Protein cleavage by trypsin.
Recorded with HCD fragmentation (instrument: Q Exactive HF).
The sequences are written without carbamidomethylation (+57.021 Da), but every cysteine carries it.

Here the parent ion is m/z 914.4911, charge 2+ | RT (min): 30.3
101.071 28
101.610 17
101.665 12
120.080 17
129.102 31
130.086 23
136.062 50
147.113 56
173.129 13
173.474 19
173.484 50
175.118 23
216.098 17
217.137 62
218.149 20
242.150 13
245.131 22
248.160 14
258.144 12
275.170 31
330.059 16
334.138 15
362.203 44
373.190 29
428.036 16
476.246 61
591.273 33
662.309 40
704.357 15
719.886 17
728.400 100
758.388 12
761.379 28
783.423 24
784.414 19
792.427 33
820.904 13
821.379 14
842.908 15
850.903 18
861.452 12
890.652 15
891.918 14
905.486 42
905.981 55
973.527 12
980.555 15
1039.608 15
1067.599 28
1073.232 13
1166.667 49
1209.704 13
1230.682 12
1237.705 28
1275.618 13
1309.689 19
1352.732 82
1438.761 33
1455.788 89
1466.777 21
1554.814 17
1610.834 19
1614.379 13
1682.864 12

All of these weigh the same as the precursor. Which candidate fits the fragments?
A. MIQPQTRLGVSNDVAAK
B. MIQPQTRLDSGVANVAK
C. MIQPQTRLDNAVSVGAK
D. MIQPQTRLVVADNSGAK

The answer is D.

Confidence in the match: firm, 99%
Ion assignments:
* 147.11 = y1+
* 218.15 = y2+
* 275.17 = y3+
* 362.20 = y4+
* 476.25 = y5+
* 591.27 = y6+
* 662.31 = y7+
* 761.38 = y8+
* 973.53 = y10+
* 1230.68 = y12+
* 1455.79 = y14+
* 728.40 = y14++
* 792.43 = y15++
* 245.13 = b2+
* 373.19 = b3+
* 1067.60 = b9+
* 1166.67 = b10+
* 1237.71 = b11+
* 1352.73 = b12+
* 1466.78 = b13+
* 1610.83 = b15+
* 129.10 = y1-H2O+
* 130.09 = y1-NH3+
* 258.14 = y3-NH3+
* 1438.76 = y14-NH3+
* 719.89 = y14-NH3++
* 783.42 = y15-H2O++
* 217.14 = a2+
* 1039.61 = a9+
* 1209.70 = a11+
* 905.49 = parent-H2O++
* 905.98 = parent-NH3++
* 216.10 = int(SGA)
* 242.15 = int(IQ)
* 101.07 = Imm-Q